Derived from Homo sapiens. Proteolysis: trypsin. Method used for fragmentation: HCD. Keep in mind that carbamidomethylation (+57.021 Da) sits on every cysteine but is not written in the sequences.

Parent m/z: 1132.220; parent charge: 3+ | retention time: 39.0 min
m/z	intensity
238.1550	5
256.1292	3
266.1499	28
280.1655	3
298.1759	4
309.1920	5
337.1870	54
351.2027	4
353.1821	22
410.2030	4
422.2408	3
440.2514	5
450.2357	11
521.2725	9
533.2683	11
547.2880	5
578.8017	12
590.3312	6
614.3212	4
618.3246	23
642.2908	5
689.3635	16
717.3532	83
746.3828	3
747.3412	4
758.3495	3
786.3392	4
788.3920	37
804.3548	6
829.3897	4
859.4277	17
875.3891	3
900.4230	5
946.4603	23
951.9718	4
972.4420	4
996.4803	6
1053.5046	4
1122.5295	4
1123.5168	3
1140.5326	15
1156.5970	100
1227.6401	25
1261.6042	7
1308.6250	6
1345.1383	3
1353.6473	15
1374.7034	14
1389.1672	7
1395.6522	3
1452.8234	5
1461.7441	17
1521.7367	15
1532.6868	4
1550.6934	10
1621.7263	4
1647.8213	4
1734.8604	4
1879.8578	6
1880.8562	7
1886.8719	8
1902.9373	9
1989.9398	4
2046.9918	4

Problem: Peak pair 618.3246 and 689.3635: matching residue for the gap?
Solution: Delta = 71.0389; match: alanine (A) (residue mass 71.0371).

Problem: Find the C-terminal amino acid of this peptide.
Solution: Arginine, written R.

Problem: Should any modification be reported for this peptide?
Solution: Yes. To report: cyclisation to pyroglutamate on the N-terminus.

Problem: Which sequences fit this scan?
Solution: (-17.03)-QLQPPAAPSPQSYGSPASWSFAPLSAAPSPSSSR 0.99

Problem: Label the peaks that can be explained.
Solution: 256.13 int(APS), 266.15 int(PPA), 280.17 int(PLS-H2O), 298.18 int(PLS), 337.19 int(PPAA), 353.18 b(3), 410.20 int(PSPQ), 422.24 a(4), 440.25 int(PLSAA), 450.24 b(4), 521.27 y(11)-H2O^2, 533.27 y(5), 547.29 b(5), 578.80 y(12)^2, 590.33 a(6), 614.32 y(13)^2, 618.32 b(6), 689.36 b(7), 717.35 y(7), 788.39 y(8), 859.43 y(9), 946.46 y(10), 951.97 y(19)^2, 1140.53 y(23)-NH3^2, 1156.60 y(12), 1227.64 y(13), 1261.60 y(25)^2, 1345.14 y(27)-NH3^2, 1353.65 y(27)^2, 1374.70 y(14), 1389.17 y(28)^2, 1461.74 y(15), 1521.74 y(31)^2, 1647.82 y(16), 1734.86 y(17), 1902.94 y(19), 2046.99 y(21)

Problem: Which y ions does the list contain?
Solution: y5, y7, y8, y9, y10, y12, y13, y14, y15, y16, y17, y19, y21, y25, y27, y28 and y31.

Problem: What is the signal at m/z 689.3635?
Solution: m/z 689.3635 is b(7): the first 7 residues (QLQPPAA), charge 1+.